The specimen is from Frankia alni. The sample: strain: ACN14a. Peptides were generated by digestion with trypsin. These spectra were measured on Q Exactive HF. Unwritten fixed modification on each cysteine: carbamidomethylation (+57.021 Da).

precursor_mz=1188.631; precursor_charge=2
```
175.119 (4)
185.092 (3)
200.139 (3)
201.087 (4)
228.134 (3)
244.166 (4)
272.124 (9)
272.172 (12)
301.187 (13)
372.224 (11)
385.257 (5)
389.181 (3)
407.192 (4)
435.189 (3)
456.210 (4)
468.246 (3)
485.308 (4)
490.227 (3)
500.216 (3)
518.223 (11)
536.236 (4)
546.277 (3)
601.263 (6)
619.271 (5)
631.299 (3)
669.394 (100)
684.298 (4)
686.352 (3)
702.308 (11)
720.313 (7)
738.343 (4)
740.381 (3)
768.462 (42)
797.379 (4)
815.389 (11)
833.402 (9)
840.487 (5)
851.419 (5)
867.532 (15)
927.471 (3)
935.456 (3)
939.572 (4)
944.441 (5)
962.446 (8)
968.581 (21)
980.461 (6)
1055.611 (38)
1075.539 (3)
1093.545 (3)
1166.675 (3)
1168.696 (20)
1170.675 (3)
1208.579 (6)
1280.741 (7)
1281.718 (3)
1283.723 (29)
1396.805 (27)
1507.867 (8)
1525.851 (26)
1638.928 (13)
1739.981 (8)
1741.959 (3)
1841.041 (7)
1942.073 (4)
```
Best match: EAAYTTTLELDLSTVVPSLAGPK [99%]
Modified residues: none | Formula: C106H174N24O37 | Calculated monoisotopic mass: 2375.2472 Da | Cleavages seen: 19 of 22 | Observed mass: 2375.247 Da
Explained peaks: {"185.092": "internal-PS", "201.087": "b2", "244.166": "y2", "272.124": "b3", "301.187": "y3", "372.224": "y4", "407.192": "a4", "435.189": "b4", "485.308": "y5", "518.223": "b5-H2O", "536.236": "b5", "619.271": "b6-H2O", "669.394": "y7", "720.313": "b7-H2O", "768.462": "y8", "833.402": "b8-H2O", "851.419": "b8", "867.532": "y9", "962.446": "b9-H2O", "968.581": "y10", "980.461": "b9", "1055.611": "y11", "1075.539": "b10-H2O", "1093.545": "b10", "1168.696": "y12", "1208.579": "b11", "1283.723": "y13", "1396.805": "y14", "1525.851": "y15", "1638.928": "y16", "1739.981": "y17", "1841.041": "y18", "1942.073": "y19"}